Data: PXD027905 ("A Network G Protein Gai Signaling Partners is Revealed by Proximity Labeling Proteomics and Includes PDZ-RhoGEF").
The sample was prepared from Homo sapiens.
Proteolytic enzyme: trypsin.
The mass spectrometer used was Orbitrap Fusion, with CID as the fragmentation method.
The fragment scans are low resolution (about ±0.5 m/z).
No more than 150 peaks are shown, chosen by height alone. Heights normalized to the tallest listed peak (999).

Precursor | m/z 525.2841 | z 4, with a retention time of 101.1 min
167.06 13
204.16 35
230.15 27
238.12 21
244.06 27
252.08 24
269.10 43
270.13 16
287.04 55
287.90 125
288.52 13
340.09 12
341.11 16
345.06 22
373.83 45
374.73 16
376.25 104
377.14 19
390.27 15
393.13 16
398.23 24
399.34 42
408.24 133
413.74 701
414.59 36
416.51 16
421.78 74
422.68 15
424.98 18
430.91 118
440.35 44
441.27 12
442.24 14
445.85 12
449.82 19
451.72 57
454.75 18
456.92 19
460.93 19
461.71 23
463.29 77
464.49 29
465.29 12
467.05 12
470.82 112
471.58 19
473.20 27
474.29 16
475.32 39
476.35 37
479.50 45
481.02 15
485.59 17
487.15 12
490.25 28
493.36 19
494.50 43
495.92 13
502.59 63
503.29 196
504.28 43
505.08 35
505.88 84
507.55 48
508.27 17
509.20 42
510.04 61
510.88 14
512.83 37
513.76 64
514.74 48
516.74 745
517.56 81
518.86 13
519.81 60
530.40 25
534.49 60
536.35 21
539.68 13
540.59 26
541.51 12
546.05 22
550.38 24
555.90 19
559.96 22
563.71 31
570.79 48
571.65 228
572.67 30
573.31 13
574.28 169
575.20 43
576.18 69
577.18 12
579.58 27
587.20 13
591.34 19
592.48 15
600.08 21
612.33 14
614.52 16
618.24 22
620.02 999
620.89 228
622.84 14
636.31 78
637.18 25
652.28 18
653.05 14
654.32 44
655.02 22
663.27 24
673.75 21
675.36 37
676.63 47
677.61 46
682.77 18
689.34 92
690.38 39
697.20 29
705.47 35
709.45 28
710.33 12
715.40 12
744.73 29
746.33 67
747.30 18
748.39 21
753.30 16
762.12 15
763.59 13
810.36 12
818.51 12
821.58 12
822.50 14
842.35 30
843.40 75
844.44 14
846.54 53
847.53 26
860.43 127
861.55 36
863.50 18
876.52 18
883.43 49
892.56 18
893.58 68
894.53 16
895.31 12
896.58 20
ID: [+229.1629]-C[+57.0215]LADGNPPPHFSISK[+229.1629]
Reliability: confident, 99%
Alternatives: nothing close
Mods: a TMT 6/10/11-plex tag on the N-terminus, carbamidomethylation on C1 and a TMT 6/10/11-plex tag on K15
Elemental formula: C88[13C]8H150N22[15N]2O26S
Calculated mass: 2097.1083 Da
Precursor error: -0.5 ppm
Matched intensity: 40%
Cleavages seen: 8 of 14
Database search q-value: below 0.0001
From protein: Cell surface glycoprotein MUC18 (MCAM, P43121)
Annotation: y1 376.25, y1 isotope 377.14, y9^3 413.74, b6^2 430.91, y2 463.29, y2 isotope 464.49, a2 475.32, b2 503.29, b2 isotope 504.28, y8^2 571.65, b3 574.28, b3 isotope 575.20, y9^2 620.02, b4 689.34, b4 isotope 690.38, b5 746.33, b5 isotope 747.30, b6-H2O 842.35, b6 860.43, b6 isotope 861.55